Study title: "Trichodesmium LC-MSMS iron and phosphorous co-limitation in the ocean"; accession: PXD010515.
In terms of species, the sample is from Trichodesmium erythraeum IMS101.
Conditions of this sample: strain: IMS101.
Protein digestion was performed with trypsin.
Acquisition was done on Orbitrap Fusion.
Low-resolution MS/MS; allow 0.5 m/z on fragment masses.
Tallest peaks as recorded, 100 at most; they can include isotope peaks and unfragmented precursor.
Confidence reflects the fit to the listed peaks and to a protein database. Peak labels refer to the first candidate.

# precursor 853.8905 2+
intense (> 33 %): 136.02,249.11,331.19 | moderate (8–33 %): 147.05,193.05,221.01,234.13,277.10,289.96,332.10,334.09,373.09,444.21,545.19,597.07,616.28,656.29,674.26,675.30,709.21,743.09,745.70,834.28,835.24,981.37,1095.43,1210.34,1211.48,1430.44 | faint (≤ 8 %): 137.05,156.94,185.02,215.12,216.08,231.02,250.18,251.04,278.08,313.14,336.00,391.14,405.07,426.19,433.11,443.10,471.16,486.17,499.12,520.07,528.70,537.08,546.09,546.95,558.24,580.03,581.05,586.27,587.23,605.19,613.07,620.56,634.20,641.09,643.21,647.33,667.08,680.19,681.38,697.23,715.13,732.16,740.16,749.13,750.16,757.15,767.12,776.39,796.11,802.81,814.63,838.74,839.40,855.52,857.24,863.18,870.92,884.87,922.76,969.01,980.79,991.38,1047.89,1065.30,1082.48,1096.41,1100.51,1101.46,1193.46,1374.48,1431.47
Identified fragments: 136.02: immonium Y, 147.05: y(1), 216.08: y(2)-H2O, 234.13: y(2), 249.11: a(2), 277.10: b(2), 313.14: y(3)-H2O, 331.19: y(3), 334.09: b(3), 426.19: y(4)-H2O, 444.21: y(4), 545.19: y(5), 546.09: y(5) isotope, 656.29: y(6)-H2O, 674.26: y(6), 709.21: b(6)-NH3, 834.28: y(7), 835.24: y(7) isotope, 981.37: y(8), 1095.43: y(9), 1096.41: y(9) isotope, 1193.46: y(10)-NH3, 1210.34: y(10), 1211.48: y(10) isotope, 1430.44: y(12), 1431.47: y(12) isotope
ID: LYGYDNFC[+57.0215]ETLPSK
Estimated confidence: 0.99
PTMs: carbamidomethylation on C8; Elemental formula: C77H111N17O25S; Theoretical neutral mass: 1705.7658 Da; Precursor error: +0.4 ppm; Intensity explained: 53%; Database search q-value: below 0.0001; Source protein: Phenylalanine--tRNA ligase beta subunit (pheT, Q113M0); Protein positions: 496-509; Neutral mass: 1705.766 Da